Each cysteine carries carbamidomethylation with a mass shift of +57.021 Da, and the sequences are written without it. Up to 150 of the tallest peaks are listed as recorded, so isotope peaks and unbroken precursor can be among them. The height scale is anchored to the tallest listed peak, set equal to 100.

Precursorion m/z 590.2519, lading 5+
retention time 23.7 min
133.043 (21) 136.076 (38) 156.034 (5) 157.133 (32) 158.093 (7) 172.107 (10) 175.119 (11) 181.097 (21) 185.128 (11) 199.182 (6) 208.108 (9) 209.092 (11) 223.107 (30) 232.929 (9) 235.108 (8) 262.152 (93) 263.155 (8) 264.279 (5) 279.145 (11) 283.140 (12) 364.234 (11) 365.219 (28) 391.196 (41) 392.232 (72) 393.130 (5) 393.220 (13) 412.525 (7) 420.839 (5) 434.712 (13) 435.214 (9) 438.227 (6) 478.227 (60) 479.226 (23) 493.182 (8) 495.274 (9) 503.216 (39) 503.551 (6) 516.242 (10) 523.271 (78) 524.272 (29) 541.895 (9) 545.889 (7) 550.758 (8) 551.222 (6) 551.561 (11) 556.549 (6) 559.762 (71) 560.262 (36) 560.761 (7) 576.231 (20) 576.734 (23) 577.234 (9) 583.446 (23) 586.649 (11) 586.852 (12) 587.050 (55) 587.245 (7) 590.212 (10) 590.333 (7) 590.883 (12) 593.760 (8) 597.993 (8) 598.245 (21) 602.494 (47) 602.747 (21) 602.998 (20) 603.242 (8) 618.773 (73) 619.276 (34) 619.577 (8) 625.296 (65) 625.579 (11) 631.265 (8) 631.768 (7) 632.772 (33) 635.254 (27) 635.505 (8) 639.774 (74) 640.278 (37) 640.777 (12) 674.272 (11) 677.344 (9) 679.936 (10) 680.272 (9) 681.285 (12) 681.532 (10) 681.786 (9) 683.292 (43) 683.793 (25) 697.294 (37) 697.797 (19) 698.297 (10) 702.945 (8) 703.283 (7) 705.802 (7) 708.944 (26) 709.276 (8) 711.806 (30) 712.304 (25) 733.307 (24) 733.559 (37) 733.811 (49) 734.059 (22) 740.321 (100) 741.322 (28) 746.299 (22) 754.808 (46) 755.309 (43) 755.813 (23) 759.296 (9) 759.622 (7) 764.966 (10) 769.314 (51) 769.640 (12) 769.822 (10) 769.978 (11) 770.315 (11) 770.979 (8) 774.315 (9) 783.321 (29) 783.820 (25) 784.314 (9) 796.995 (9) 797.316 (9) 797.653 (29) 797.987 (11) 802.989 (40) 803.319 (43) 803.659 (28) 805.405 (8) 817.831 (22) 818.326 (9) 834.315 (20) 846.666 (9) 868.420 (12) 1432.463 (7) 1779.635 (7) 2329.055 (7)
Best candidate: QPAIMPGQSYGLEDGSCSYKDFSESR plus a calcium ion in place of two protons (+37.947 Da), site not determined (strong)
From protein: Heterogeneous nuclear ribonucleoprotein L (HNRNPL, P14866)
Residues: 456-481
Taxon: Homo sapiens
Assigned peaks: [(175.119, "y1"), (262.152, "y2"), (391.196, "y3"), (478.227, "y4"), (625.296, "y5"), (740.321, "y6"), (868.420, "y7"), (434.712, "y7²⁺"), (516.242, "y8²⁺"), (559.762, "y9²⁺"), (639.774, "y10²⁺"), (683.292, "y11²⁺"), (711.806, "y12²⁺"), (769.314, "y13²⁺"), (625.579, "y16³⁺"), (679.936, "y17³⁺"), (708.944, "y18³⁺"), (802.989, "y21³⁺"), (846.666, "y22³⁺"), (158.093, "y1-NH3"), (550.758, "y9-H2O²⁺"), (631.265, "y10-NH3²⁺"), (208.108, "b2-H2O"), (209.092, "b2-NH3"), (279.145, "b3-H2O"), (392.232, "b4-H2O"), (393.220, "b4-NH3"), (523.271, "b5-H2O"), (677.344, "b7-H2O"), (805.405, "b8-H2O"), (586.649, "precursor-H2O⁵⁺"), (586.852, "precursor-NH3⁵⁺"), (157.133, "internal AI-CO"), (185.128, "internal AI"), (235.108, "internal FS"), (283.140, "internal PGQ"), (133.043, "C(cam) immonium"), (136.076, "Y immonium"), (263.155, "y2+i"), (435.214, "y7²⁺+i"), (524.272, "b5-H2O+i"), (560.262, "y9²⁺+i"), (560.761, "y9²⁺+2i"), (631.768, "y10-NH3²⁺+i"), (640.278, "y10²⁺+i"), (640.777, "y10²⁺+2i"), (680.272, "y17³⁺+i"), (683.793, "y11²⁺+i"), (709.276, "y18³⁺+i"), (712.304, "y12²⁺+i"), (741.322, "y6+i"), (769.822, "y13²⁺+i"), (803.319, "y21³⁺+i"), (803.659, "y21³⁺+2i")]

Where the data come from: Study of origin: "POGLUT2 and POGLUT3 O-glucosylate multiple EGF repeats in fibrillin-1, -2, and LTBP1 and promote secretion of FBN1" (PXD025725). Sample from Homo sapiens. Experimental condition: strain: HEK293T; material: recombinant protein purified from conditioned medium; genotype: POGLUT2 and POGLUT3 double knockout; protein: FBN1 N-terminal fragment. Enzymatic digestion was performed using trypsin. Tandem mass spectra were obtained on Q Exactive by means of HCD fragmentation.